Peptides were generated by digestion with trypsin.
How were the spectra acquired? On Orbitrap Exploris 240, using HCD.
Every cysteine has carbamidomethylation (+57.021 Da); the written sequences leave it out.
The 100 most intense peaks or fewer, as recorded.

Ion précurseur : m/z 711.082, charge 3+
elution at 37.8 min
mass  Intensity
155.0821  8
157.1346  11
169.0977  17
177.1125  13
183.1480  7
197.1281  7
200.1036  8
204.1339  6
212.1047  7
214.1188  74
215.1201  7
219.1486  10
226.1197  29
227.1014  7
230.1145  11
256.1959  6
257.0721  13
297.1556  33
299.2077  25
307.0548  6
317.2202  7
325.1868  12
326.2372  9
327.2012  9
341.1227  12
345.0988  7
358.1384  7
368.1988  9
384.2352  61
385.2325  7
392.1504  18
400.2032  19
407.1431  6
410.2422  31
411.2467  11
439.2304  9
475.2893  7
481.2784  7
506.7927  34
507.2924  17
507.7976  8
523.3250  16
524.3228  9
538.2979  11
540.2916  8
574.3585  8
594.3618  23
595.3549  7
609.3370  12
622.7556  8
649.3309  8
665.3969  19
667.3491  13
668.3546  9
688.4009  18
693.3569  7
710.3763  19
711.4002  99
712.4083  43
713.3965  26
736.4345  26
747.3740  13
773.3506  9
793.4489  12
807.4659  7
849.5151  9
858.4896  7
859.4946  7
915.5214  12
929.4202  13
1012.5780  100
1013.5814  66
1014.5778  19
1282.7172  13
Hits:
#1 AAAIPQALLAAQPGAVNVASLGK	98%
Molecular formula: C95H163N27O28
Monoisotopic mass: 2130.2161 Da
Intensity explained: 51%
Bonds covered: 12 of 22
Precursor neutral mass: 2130.224 Da
Annotation:
204.1339: y2
214.1188: b3
215.1201: b3 iso1
226.1197: internal PGA
297.1556: internal PQA
299.2077: y3-H2O
317.2202: y3
325.1868: internal PGAV
327.2012: b4
385.2325: y8-H2O 2+
410.2422: internal AIPQ
411.2467: internal AIPQ iso1
439.2304: internal PGAVN
475.2893: y5
506.7927: y11 2+
507.2924: y11 2+ iso1
507.7976: y11 2+ iso2
523.3250: internal PQALL
538.2979: internal PGAVNV
574.3585: y6
594.3618: internal PQALLA
688.4009: y7
736.4345: b8
849.5151: b9
858.4896: y9
859.4946: y9 iso1
915.5214: y10
1012.5780: y11
1013.5814: y11 iso1
1014.5778: y11 iso2
1282.7172: y14